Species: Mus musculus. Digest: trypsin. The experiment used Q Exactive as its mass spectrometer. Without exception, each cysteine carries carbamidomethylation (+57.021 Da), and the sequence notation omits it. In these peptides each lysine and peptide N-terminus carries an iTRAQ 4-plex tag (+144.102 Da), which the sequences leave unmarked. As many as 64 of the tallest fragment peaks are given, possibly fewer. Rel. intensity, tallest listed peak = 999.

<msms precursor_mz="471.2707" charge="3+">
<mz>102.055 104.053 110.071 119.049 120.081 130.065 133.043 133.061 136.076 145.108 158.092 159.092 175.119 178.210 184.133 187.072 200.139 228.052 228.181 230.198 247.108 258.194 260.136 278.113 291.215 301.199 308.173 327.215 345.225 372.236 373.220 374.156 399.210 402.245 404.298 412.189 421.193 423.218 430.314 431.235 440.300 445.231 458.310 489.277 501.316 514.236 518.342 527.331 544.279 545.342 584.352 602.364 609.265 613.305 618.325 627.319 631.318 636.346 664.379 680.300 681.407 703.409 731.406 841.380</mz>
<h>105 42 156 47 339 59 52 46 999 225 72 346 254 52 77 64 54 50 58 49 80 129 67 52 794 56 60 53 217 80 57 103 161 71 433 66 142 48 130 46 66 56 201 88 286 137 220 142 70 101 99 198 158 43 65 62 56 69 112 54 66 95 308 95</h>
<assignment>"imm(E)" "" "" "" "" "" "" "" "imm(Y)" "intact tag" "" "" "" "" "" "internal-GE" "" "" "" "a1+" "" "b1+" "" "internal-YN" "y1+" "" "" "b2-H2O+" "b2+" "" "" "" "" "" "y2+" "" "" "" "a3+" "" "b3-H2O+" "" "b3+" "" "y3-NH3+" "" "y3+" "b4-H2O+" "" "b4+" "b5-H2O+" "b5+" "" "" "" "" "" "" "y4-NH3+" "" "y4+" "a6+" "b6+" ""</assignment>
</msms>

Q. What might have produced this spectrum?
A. LSISGEYNLK - 0.99

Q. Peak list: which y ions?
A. y1, y2, y3 and y4.

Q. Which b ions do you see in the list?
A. b1, b2, b3, b4, b5 and b6.

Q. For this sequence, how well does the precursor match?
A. From the calculated m/z, 471.2727, an error of -4.2 ppm follows.